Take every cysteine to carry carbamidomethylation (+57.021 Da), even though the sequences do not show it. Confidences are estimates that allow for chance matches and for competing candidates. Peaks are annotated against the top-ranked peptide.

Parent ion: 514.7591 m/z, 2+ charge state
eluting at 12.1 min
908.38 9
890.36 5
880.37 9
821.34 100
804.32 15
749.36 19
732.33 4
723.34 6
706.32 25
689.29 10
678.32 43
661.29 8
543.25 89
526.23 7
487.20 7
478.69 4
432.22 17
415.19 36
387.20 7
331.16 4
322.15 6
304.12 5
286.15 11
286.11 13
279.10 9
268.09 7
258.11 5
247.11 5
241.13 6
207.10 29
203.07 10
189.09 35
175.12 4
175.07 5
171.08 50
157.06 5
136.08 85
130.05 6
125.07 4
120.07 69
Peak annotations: 175.12 y1 +R, 171.08 b1 +(ac)-Q, 258.11 b2 +S, 543.25 b4 +RE, 526.23 b4-NH3
Candidates:
  (ac)-QSREDVPR 0.85
  something unlisted 0.15
Elemental formula: C41H69N15O16
Theoretical neutral mass: 1027.5047 Da
Explained intensity: 20%
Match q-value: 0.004
Protein match: Kelch repeat and BTB domain-containing protein 7 (KBTBD7, Q8WVZ9)
Species: Homo sapiens
Observed mass: 1027.504 Da
Residues whose order the peaks leave open: R3-E4, D5-P7

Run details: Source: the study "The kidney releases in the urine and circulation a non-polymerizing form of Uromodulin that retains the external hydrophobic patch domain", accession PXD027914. The specimen is from Homo sapiens. Conditions of this sample: material: urine; method: Orbitrap Exploris 480, FAIMS 3 compensation voltages, 180 min gradient. The digesting enzyme was trypsin. The method of fragmentation was HCD.